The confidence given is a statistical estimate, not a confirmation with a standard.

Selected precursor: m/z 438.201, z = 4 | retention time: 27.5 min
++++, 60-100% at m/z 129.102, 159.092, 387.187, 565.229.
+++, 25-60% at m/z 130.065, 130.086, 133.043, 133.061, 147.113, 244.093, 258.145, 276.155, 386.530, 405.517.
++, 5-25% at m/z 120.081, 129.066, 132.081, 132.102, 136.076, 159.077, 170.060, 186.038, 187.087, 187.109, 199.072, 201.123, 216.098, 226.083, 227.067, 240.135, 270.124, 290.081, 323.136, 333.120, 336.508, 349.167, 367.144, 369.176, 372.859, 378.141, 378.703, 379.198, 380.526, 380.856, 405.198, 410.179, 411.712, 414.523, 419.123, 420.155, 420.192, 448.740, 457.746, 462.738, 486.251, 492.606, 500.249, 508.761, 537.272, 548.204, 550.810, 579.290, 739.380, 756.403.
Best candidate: DQVRKENEWC[+57.0215]EEK [0.99]
Chemical formula: C72H112N22O27S
Calculated monoisotopic mass: 1748.7788 Da
Matched intensity: 52%
Cleavages seen: 7 of 12
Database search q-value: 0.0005
From protein: S-phase kinase-associated protein 1 (LOC113508299, A0A7E5X1J7)
Residues: 150-162
Peak assignments:
* 129.102 = y1-H2O+
* 130.086 = y1-NH3+
* 133.043 = immonium C(cam)
* 147.113 = y1+
* 159.092 = immonium W
* 216.098 = a2+
* 226.083 = b2-H2O+
* 227.067 = b2-NH3+
* 244.093 = b2+
* 258.145 = y2-H2O+
* 276.155 = y2+
* 290.081 = internal-C[+57.0215]E
* 378.703 = b6++
* 387.187 = y3-H2O+
* 405.198 = y3+
* 419.123 = internal-C[+57.0215]EE
* 500.249 = b8++
* 548.204 = y4-NH3+
* 565.229 = y4+
* 739.380 = b6-NH3+
* 756.403 = b6+

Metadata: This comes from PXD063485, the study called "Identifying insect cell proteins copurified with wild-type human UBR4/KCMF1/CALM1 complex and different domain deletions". The sample comes from Trichoplusia ni. Experimental condition: strain: High Five cells; material: purified recombinant human UBR4/KCMF1/CALM1 complex with copurified insect proteins; extract: HisTrap affinity and size-exclusion purification. Protease used: Asp-N. Data were collected with HCD fragmentation on Orbitrap Exploris 480.